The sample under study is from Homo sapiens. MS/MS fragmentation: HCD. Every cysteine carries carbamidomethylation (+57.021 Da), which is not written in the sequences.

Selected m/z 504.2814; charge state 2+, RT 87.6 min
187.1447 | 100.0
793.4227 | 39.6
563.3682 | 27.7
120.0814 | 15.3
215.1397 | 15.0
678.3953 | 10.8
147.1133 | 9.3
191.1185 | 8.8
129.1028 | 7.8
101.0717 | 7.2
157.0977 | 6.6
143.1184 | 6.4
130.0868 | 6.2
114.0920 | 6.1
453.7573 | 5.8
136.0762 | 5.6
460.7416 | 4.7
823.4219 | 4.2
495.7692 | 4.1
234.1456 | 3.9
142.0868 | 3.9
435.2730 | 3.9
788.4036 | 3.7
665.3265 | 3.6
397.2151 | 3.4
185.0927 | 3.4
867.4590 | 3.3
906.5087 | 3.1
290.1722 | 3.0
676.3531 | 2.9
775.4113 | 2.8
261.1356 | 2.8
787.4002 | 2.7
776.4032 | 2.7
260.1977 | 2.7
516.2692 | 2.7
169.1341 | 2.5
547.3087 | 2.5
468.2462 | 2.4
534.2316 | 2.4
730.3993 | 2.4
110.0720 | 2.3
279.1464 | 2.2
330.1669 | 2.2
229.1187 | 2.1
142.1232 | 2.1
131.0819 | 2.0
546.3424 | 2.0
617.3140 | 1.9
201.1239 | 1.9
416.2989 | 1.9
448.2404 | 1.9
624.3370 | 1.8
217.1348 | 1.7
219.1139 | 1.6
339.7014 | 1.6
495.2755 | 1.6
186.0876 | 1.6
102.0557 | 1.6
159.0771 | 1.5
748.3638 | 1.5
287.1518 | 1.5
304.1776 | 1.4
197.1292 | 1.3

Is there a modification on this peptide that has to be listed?
None.

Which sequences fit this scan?
  TLDDFRIK	99%

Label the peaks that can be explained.
120.0814 is imm F, 129.1028 is y1-H2O, 130.0868 is y1-NH3, 147.1133 is y1, 187.1447 is a2, 197.1292 is b2-H2O, 201.1239 is int(LD-CO), 215.1397 is b2, 229.1187 is int(LD), 260.1977 is y2, 304.1776 is int(FR), 330.1669 is b3, 339.7014 is y5++, 397.2151 is y6++, 416.2989 is y3, 453.7573 is y7++, 495.2755 is precursor-H2O++, 495.7692 is precursor-NH3++, 534.2316 is int(DDFR), 546.3424 is y4-NH3, 563.3682 is y4, 678.3953 is y5, 748.3638 is b6, 775.4113 is y6-H2O, 776.4032 is y6-NH3, 793.4227 is y6, 906.5087 is y7